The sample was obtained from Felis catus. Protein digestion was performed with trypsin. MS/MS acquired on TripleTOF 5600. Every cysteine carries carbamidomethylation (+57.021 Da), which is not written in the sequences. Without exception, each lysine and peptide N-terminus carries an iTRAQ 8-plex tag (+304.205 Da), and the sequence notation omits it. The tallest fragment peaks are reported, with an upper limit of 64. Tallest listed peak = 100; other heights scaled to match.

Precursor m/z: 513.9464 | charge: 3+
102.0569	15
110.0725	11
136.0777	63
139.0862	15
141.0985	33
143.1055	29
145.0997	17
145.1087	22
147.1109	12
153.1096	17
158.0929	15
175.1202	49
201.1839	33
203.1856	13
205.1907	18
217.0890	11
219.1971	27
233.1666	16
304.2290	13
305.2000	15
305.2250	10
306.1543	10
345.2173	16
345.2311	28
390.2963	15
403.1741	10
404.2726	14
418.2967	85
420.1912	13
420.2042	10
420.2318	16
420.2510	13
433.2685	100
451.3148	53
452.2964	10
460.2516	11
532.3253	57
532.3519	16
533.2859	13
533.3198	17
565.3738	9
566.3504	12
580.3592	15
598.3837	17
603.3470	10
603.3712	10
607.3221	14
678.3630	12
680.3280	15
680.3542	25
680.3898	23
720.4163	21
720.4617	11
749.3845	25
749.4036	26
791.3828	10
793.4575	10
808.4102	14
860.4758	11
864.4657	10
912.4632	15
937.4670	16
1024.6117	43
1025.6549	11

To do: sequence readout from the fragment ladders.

The precursor's neutral mass is 1538.817 Da, given m/z 513.9464 and charge 3+.

y series from the C-terminal end, starting value H2O + H+ (19.018):
y1 175.1202: +156.1024 = R
y2 306.1543: +131.0341 = M
y3 420.2042: +114.0499 = N
y4 533.2859: +113.0817 = L/I
y5 680.3542: +147.0683 = F
y6 808.4102: +128.0560 = Q
y7 937.4670: +129.0568 = E
Gap from the last y ion to MH+: 602.36 = a gap (residues unknown)

With a proton (1.007) as the starting point, the b ladder from the N-terminus reads:
b1 433.2685: +432.2612 = Q with the terminal +304.21
b3 603.3712: +170.1027 = a gap that fits A + V, or G + L/I (order open)
b5 860.4758: +257.1046 = a gap that fits A + W, or E + Q (order open)

Putting the steps together: Q(170.1027 Da)EQFLNMR. This is not a full sequence. L stands for leucine or isoleucine, which have the same mass.

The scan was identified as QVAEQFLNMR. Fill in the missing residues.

170.1027 Da is VA, whose residues add up to 170.106.
Whole peptide: calculated 1538.818 Da, measured 1538.817.

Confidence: very high, 99%
Peak labels: {"175.1202": "y1 +R", "306.1543": "y2 +M", "420.2042": "y3 +N", "533.2859": "y4 +L", "680.3542": "y5 +F", "808.4102": "y6 +Q", "937.4670": "y7 +E", "433.2685": "b1 +Q", "603.3712": "b3 +VA", "860.4758": "b5 +EQ", "158.0929": "y1-NH3", "403.1741": "y3-NH3", "791.3828": "y6-NH3"}